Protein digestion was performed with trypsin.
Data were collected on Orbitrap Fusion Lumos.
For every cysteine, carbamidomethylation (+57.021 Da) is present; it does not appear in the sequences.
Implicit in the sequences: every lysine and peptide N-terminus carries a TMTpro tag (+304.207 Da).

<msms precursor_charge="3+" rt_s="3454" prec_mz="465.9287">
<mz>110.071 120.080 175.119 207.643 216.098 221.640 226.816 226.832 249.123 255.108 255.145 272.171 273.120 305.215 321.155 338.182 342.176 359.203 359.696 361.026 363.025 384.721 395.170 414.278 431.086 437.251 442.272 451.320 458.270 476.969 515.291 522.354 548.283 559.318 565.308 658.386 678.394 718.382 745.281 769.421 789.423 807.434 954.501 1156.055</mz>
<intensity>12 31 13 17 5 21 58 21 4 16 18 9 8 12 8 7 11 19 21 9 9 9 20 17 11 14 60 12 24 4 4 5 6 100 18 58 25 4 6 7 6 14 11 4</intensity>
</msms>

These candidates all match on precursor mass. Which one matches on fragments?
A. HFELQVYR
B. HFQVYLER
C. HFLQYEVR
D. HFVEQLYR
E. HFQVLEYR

A

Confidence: 0.99
Fragment assignments:
m/z 175.119: y1
m/z 338.182: y2
m/z 437.251: y3
m/z 565.308: y4
m/z 678.394: y5
m/z 807.434: y6
m/z 954.501: y7
m/z 442.272: b1
m/z 221.640: b1^2
m/z 718.382: b3
m/z 359.696: b3^2
m/z 321.155: y2-NH3
m/z 548.283: y4-NH3
m/z 789.423: y6-H2O
m/z 414.278: a1
m/z 110.071: imm. H
m/z 120.080: imm. F
m/z 305.215: tag ion